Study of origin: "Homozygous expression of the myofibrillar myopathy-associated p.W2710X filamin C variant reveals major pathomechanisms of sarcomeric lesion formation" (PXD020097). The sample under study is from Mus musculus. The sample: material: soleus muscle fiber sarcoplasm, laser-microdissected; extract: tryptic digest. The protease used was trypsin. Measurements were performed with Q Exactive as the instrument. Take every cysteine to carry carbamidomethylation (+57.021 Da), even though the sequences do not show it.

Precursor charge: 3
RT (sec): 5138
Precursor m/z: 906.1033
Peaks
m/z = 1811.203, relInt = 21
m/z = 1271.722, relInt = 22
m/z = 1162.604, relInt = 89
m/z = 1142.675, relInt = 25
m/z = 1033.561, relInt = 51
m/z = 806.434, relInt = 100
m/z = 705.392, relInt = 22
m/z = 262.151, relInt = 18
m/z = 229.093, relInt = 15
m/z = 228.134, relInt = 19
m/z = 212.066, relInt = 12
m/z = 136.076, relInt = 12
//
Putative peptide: NNDPDTTEVNLNNIENITTQTLSR (90%)
Formula: C110H182N34O46
Calculated monoisotopic mass: 2715.2947 Da
Precursor mass error: -2.5 ppm
Cleavages seen: 6 of 23
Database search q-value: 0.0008
Protein: Leiomodin-2 (Lmod2, Q3UHZ5)
Residues: 215-238
Precursor neutral mass: 2715.288 Da
Order taken from the database: D3-I14, N16-I17, T19-L22, S23-R24
Explained peaks: [(262.151, "y2"), (705.392, "y6"), (806.434, "y7"), (1033.561, "y9"), (1162.604, "y10"), (229.093, "b2"), (212.066, "b2-NH3"), (228.134, "internal NL")]